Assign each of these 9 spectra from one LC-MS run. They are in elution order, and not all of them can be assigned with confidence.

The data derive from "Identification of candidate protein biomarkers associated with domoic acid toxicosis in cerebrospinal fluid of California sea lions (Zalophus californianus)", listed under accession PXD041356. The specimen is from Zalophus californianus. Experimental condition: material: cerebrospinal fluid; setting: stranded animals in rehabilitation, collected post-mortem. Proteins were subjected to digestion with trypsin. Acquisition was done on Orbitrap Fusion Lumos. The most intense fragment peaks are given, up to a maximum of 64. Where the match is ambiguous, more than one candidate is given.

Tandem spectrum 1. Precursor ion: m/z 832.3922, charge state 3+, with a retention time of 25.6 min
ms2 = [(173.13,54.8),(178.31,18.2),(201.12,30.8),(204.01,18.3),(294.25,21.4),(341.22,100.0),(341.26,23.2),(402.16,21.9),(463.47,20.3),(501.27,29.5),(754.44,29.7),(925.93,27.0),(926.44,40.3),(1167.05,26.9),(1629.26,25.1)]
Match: SLENEAPNKEEDC(+57.02)HSPTSKPPK via the M+1 peak 60%; or another sequence or form 40%
Neutral mass: 2494.155 Da (M+1 peak)
Assigned peaks: 341.22: y3; 754.44: y7; 925.93: y16^2; 201.12: b2; 173.13: a2; 926.44: y16^2 isotope

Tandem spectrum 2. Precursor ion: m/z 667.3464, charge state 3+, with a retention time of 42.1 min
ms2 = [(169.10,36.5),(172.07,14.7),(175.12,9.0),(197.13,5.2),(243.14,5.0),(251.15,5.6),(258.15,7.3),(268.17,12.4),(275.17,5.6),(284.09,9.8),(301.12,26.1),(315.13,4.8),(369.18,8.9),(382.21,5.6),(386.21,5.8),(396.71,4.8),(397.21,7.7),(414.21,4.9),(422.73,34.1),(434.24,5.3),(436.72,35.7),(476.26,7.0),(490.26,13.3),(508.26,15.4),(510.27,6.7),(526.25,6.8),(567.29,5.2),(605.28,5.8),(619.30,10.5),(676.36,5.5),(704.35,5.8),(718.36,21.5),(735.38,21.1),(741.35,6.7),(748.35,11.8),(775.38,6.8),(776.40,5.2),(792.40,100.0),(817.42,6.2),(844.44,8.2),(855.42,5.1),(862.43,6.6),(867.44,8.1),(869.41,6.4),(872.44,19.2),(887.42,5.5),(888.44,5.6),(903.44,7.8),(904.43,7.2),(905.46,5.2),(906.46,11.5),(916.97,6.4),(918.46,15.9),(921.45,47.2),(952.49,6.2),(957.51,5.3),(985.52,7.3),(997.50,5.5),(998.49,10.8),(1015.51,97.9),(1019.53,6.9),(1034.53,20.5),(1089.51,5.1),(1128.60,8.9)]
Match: PAVNQGPAHLPGLEESQQK 99%
Error: +2.5 ppm | Intensity explained: 49% | Backbone bonds with an ion: 13 of 18 | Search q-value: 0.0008 | Protein: Fetuin-B (FETUB, A0A6J2CI66) | Protein positions: 266-284 | Protein's organism: Zalophus californianus | Neutral mass: 1999.017 Da | Cleavage: one end was not made by the enzyme | Residues whose order the peaks leave open: P1-A2, P7-A8, G12-L13, S16-Q17, Q18-K19
Assigned peaks: 275.17: y2; 490.26: y4; 619.30: y5; 748.35: y6; 918.46: y8; 1015.51: y9; 508.26: y9^2; 1128.60: y10; 169.10: b2; 268.17: b3; 382.21: b4; 510.27: b5; 567.29: b6; 735.38: b8; 872.44: b9; 436.72: b9^2; 985.52: b10; 258.15: y2-17; 386.21: y3-17; 997.50: y9-18; 998.49: y9-17; 718.36: b8-17; 855.42: b9-17; 844.44: a9; 243.14: internal-LE; 251.15: internal-HL; 397.21: internal-PGLE; 526.25: internal-PGLEE

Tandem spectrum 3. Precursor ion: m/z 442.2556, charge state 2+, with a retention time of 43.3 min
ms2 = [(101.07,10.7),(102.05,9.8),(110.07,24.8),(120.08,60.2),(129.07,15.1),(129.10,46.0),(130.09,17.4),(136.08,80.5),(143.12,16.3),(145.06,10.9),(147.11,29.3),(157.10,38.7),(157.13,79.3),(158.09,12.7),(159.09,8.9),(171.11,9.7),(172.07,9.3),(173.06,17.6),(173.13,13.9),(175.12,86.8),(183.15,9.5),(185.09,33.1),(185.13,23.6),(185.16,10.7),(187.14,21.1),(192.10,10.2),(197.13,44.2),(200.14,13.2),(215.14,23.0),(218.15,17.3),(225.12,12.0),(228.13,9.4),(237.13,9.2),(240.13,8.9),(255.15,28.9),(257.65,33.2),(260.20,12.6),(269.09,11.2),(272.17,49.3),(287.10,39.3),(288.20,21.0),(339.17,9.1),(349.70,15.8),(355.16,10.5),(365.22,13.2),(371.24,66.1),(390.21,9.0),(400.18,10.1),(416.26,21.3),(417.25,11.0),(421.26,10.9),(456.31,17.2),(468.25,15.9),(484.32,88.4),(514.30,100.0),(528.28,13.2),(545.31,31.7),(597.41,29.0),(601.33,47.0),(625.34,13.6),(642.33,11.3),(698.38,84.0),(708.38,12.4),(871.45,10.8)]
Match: N(+0.98)GNLLVPR 90%; or NGN(+0.98)LLVPR 5%
The peaks do not settle the modification site.
Error: +4.9 ppm | Intensity explained: 27% | Backbone bonds with an ion: 6 of 7 | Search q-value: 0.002 | Protein: V-type proton ATPase subunit S1 (ATP6AP1, A0A6J2EAS4) | Protein positions: 374-381 | Protein's organism: Zalophus californianus | Neutral mass: 882.497 Da | Residues whose order the peaks leave open: N1-G2
Assigned peaks, taking the likeliest candidate: 175.12: y1; 272.17: y2; 371.24: y3; 484.32: y4; 597.41: y5; 173.06: b2; 287.10: b3; 400.18: b4; 158.09: y1-17; 255.15: y2-17; 269.09: b3-18; 145.06: a2

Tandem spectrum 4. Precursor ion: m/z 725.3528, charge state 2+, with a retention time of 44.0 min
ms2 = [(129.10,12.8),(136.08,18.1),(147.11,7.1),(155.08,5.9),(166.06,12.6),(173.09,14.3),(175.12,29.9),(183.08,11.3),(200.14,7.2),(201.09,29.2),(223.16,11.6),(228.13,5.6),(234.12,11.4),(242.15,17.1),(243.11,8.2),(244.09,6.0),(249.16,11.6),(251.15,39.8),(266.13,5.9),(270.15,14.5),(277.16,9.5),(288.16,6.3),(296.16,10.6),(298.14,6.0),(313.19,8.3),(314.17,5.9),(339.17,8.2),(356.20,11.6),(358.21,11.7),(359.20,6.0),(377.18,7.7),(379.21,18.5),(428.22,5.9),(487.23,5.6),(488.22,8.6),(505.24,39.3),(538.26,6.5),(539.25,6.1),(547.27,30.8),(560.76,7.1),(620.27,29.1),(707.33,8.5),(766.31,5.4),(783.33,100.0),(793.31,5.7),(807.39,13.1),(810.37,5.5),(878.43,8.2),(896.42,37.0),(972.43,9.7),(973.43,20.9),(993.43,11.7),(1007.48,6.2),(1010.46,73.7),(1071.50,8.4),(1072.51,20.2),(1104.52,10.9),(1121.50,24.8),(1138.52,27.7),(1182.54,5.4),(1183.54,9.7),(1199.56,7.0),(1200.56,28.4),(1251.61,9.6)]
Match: LHQVYFDAPTCR 85%; or another sequence or form 15%
Error: +2.7 ppm | Intensity explained: 18% | Backbone bonds with an ion: 5 of 11 | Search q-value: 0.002 | Protein: Synaptophysin (LOC113931032, A0A6J2ECB3) | Protein positions: 77-88 | Protein's organism: Zalophus californianus | Neutral mass: 1448.691 Da | Residues whose order the peaks leave open: L1-H2, Y5-D7, A8-C11
Assigned peaks: 175.12: y1; 547.27: y5; 972.43: y8; 1071.50: y9; 1199.56: y10; 251.15: b2; 379.21: b3; 1182.54: y10-17; 223.16: a2; 136.08: imm(Y)

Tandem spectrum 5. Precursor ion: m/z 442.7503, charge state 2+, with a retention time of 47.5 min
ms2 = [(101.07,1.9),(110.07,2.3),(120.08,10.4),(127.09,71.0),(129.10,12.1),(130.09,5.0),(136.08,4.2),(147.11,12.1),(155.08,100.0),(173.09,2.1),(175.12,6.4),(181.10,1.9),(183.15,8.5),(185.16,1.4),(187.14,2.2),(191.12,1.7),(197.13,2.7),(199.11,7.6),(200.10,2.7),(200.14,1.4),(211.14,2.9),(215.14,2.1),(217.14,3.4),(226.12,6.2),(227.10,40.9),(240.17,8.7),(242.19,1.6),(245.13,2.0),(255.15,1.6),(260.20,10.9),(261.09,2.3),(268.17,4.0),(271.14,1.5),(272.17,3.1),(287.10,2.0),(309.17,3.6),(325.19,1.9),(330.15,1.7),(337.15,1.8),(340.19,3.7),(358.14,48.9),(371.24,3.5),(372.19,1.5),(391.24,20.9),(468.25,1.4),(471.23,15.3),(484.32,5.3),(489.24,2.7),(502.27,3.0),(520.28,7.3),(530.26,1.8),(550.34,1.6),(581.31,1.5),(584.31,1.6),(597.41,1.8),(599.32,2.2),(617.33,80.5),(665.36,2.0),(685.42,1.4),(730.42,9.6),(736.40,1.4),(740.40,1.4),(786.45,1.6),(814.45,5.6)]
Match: GPIPEMLK 99%
Error: +2.6 ppm | Intensity explained: 83% | Backbone bonds with an ion: 6 of 7 | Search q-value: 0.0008 | Protein: Cathepsin D (CTSD, A0A6J2BXP3) | Protein positions: 65-72 | Protein's organism: Zalophus californianus | Neutral mass: 883.486 Da | Cleavage: one end was not made by the enzyme | Residues whose order the peaks leave open: G1-P2
Assigned peaks: 147.11: y1; 260.20: y2; 391.24: y3; 520.28: y4; 617.33: y5; 309.17: y5^2; 730.42: y6; 155.08: b2; 268.17: b3; 129.10: y1-18; 130.09: y1-17; 242.19: y2-18; 502.27: y4-18; 599.32: y5-18; 127.09: a2; 240.17: a3; 183.15: internal-PI-28; 199.11: internal-PE-28; 211.14: internal-PI; 217.14: internal-ML-28; 227.10: internal-PE; 245.13: internal-ML; 261.09: internal-EM; 340.19: internal-IPE; 358.14: internal-PEM; 471.23: internal-IPEM

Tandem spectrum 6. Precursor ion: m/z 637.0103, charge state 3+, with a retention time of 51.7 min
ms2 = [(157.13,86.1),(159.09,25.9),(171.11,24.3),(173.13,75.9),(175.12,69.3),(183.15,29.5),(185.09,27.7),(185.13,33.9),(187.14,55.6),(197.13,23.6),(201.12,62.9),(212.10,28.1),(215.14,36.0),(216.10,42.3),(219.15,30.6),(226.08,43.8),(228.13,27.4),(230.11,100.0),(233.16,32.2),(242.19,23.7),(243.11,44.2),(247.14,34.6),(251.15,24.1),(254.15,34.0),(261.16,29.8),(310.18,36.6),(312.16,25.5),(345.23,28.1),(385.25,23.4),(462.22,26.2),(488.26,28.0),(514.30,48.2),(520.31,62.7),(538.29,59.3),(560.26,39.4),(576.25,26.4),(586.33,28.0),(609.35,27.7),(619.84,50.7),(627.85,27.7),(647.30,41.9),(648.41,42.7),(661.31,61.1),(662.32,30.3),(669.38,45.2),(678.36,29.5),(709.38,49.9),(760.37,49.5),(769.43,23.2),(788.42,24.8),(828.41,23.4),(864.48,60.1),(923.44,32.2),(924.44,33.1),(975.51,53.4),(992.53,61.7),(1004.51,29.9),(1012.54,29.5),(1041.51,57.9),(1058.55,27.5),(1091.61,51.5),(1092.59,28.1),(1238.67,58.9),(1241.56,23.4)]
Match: NQESLVFVQTDKPIYK 99%
Error: +5.1 ppm | Intensity explained: 26% | Backbone bonds with an ion: 10 of 15 | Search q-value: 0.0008 | Protein: Alpha-2-macroglobulin (LOC113922167, A0A6J2D0A8) | Protein positions: 124-139 | Protein's organism: Zalophus californianus | Neutral mass: 1908.009 Da | Residues whose order the peaks leave open: N1-Q2, S4-L5, T10-D11, P13-I14, Y15-K16
Assigned peaks: 310.18: y2; 520.31: y4; 648.41: y5; 864.48: y7; 992.53: y8; 1091.61: y9; 1238.67: y10; 619.84: y10^2; 669.38: y11^2; 769.43: y13^2; 243.11: b2; 975.51: y8-17; 488.26: y8-17^2; 226.08: b2-17

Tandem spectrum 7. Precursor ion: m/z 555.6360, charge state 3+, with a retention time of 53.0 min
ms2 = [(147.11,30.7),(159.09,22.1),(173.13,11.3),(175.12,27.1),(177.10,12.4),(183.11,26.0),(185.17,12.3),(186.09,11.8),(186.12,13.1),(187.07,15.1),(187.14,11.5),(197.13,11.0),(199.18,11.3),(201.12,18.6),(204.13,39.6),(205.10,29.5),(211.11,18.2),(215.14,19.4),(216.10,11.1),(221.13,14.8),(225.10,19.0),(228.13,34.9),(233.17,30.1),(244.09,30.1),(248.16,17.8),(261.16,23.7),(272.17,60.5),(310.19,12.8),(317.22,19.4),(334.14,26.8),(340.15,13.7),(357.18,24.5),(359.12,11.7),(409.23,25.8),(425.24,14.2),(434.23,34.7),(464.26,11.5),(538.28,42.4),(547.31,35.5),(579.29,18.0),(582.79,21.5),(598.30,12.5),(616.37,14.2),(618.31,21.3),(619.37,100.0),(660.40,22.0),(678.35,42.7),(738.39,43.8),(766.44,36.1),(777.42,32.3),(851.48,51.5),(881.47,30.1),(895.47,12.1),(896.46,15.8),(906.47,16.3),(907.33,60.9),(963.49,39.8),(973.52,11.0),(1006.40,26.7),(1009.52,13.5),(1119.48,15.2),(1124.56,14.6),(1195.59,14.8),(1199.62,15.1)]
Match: HSLKPEEEVDALLGK 90%
Error: +4.8 ppm | Intensity explained: 14% | Backbone bonds with an ion: 9 of 14 | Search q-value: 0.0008 | Protein: Synaptotagmin (SYT2, A0A6J2EP17) | Protein positions: 403-417 | Protein's organism: Zalophus californianus | Neutral mass: 1663.886 Da | Cleavage: one end was not made by the enzyme | Residues whose order the peaks leave open: H1-S2, L3-K4, P5-E6, E7-V9
Assigned peaks: 147.11: y1; 204.13: y2; 317.22: y3; 616.37: y6; 973.52: y9; 1199.62: y11; 225.10: b2; 582.79: b10^2; 618.31: b11^2; 186.12: y2-18; 310.19: a3

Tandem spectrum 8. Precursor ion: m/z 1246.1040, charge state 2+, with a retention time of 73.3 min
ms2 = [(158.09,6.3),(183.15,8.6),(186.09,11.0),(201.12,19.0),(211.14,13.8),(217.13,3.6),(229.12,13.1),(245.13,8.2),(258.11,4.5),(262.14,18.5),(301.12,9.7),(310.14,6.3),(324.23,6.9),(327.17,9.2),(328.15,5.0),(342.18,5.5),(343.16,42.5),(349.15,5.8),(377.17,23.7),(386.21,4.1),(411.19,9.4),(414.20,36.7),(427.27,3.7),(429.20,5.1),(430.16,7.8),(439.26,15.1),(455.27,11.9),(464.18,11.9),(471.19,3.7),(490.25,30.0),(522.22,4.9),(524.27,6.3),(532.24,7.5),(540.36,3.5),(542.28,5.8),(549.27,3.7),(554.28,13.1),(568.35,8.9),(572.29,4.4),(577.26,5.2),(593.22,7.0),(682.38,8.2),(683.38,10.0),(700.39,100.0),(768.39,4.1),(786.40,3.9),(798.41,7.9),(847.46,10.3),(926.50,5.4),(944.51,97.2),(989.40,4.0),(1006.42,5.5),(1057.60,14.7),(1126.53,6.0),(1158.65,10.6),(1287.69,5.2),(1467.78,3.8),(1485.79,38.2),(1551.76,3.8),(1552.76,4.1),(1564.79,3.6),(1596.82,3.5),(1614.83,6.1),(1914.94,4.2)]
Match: DINAYN(+0.98)GQEPTETLPFPIIDDK 95%
Error: +5.3 ppm | Intensity explained: 88% | Backbone bonds with an ion: 15 of 21 | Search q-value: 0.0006 | Protein: Peroxiredoxin-6 (PRDX6, A0A6J2EQ82) | Protein positions: 85-106 | Protein's organism: Zalophus californianus | Neutral mass: 2490.193 Da | Residues whose order the peaks leave open: D1-I2, N6-Q8, P10-T11, P17-I18, D21-K22
Assigned peaks: 262.14: y2; 377.17: y3; 490.25: y4; 700.39: y6; 847.46: y7; 944.51: y8; 1057.60: y9; 1158.65: y10; 1287.69: y11; 1485.79: y13; 1614.83: y14; 1914.94: y17; 229.12: b2; 343.16: b3; 414.20: b4; 577.26: b5; 1006.42: b9; 682.38: y6-18; 926.50: y8-18; 1467.78: y13-18; 1596.82: y14-18; 989.40: b9-17; 201.12: a2; 386.21: a4; 549.27: a5; 158.09: internal-NA-28; 183.15: internal-LP-28; 186.09: internal-NA; 211.14: internal-LP; 217.13: internal-PF-28; 245.13: internal-PF; 258.11: internal-QE; 301.12: internal-N(+0.98)GQ; 310.14: internal-EPT-18; 324.23: internal-PII; 328.15: internal-EPT; 342.18: internal-PFP; 349.15: internal-NAY; 429.20: internal-PTET; 430.16: internal-N(+0.98)GQE; 439.26: internal-PIID; 455.27: internal-LPFP; 464.18: internal-NAYN(+0.98); 542.28: internal-PTETL; 554.28: internal-PIIDD; 568.35: internal-PFPII; 683.38: internal-PFPIID

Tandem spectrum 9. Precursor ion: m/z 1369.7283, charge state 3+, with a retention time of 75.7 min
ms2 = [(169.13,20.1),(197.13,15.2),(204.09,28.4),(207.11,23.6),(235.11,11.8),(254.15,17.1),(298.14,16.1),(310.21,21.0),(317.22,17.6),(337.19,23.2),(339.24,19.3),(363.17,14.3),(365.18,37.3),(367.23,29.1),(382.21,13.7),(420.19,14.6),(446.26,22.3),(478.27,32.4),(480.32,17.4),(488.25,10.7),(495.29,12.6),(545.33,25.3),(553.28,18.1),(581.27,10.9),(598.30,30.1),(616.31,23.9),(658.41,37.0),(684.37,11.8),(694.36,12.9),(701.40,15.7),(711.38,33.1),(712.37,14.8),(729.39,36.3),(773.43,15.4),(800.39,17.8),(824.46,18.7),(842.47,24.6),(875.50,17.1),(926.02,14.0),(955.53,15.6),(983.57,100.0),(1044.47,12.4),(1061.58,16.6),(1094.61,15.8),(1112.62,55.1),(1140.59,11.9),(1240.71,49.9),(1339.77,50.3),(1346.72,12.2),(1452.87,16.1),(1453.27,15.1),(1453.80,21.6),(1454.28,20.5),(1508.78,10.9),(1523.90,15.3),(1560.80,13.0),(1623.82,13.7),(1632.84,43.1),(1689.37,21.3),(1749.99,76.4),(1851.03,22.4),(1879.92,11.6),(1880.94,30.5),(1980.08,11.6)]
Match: SFQGPVLIGSSQGGVNIEDVAAETPEAIVKEPIDIVEGIK via the M+1 peak 99%
Intensity explained: 76% | Backbone bonds with an ion: 24 of 39 | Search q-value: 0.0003 | Protein: Succinate--CoA ligase [ADP-forming] subunit beta, mitochondrial (SUCLA2, A0A6J2CQI5) | Protein positions: 176-215 | Protein's organism: Zalophus californianus | Neutral mass: 4106.163 Da (M+1 peak) | Residues whose order the peaks leave open: S1-F2, P5-V6, G9-S10, S11-Q12, G13-V15, N16-V20, P25-E26, P32-I33, G38-K40
Assigned peaks: 317.22: y3; 446.26: y4; 545.33: y5; 658.41: y6; 773.43: y7; 983.57: y9; 1112.62: y10; 1240.71: y11; 1339.77: y12; 1452.87: y13; 1523.90: y14; 1749.99: y16; 875.50: y16^2; 1851.03: y17; 926.02: y17^2; 1980.08: y18; 1061.58: y20^2; 1346.72: y25^2; 1453.27: y28^2; 1560.80: y30^2; 1632.84: y32^2; 1689.37: y33^2; 235.11: b2; 363.17: b3; 420.19: b4; 616.31: b6; 729.39: b7; 842.47: b8; 1094.61: y10-18; 1508.78: y29-17^2; 598.30: b6-18; 711.38: b7-18; 712.37: b7-17; 824.46: b8-18; 1623.82: b17-18; 207.11: a2; 701.40: a7; 169.13: internal-PV-28; 197.13: internal-PV; 254.15: internal-GPV; 298.14: internal-PEA; 310.21: internal-PVL; 367.23: internal-GPVL; 382.21: internal-QGPV; 480.32: internal-PVLIG